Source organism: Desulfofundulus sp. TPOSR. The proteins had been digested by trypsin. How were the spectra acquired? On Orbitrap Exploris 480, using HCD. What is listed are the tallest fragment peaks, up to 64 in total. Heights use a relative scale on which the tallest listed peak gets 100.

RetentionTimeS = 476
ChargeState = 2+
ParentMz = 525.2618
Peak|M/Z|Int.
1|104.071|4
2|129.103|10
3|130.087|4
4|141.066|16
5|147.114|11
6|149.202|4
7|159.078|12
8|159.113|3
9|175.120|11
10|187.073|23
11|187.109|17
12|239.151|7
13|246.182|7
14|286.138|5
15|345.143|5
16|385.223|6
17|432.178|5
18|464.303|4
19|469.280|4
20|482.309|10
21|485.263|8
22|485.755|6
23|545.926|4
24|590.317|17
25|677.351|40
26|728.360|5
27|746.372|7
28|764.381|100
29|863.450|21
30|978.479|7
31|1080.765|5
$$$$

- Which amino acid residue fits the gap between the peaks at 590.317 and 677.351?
  The separation is 87.034, consistent with serine (S) at residue mass 87.032.

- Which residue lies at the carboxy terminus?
  K = lysine.

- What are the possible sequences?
  ADVSSSQEVK [99%]

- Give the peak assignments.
  129.103 y_1-H2O
130.087 y_1-NH3
147.114 y_1
159.078 a_2
159.113 int(VS-CO)
187.073 b_2
187.109 int(VS)
246.182 y_2
286.138 b_3
345.143 int(SQE)
432.178 int(SSQE)
590.317 y_5
677.351 y_6
746.372 y_7-H2O
764.381 y_7
863.450 y_8
978.479 y_9

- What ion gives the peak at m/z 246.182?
  The signal at m/z 246.182 is annotated y_2: the last 2 residues (VK), charge 1+.

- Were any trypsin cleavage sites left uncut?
  None present.